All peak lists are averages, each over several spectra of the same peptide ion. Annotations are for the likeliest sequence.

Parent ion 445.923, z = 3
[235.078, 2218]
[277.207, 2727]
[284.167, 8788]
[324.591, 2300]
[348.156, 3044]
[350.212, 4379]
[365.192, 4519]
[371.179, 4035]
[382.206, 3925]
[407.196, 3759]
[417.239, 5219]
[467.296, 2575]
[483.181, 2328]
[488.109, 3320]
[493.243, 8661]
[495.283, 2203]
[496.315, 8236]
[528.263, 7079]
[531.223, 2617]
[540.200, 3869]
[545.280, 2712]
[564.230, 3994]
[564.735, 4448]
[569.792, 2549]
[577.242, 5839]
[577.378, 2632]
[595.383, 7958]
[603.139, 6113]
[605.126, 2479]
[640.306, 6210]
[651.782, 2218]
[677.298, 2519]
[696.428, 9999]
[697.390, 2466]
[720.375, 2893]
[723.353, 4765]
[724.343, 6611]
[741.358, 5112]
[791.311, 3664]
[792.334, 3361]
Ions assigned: y2 +HK at 284.167; y4 +LV at 496.315; y5 +V at 595.383; y6 +T at 696.428; b3 +NHL at 365.192; b4 +Q at 493.243; b5 +F at 640.306; b6 +T at 741.358; b6(2+) at 371.179; b2-NH3 at 235.078; b3-NH3 at 348.156; b6-H2O at 723.353; int(LVH) at 350.212
ID: NHLQFTVLVHK
Est. probability: 99%
Mods: none | Elemental formula: C62H98N18O15 | Residues whose order the peaks leave open: N1-L3, L8-V9, H10-K11

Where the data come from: In terms of species, the sample is from Zea mays. Spectra were acquired by CID fragmentation.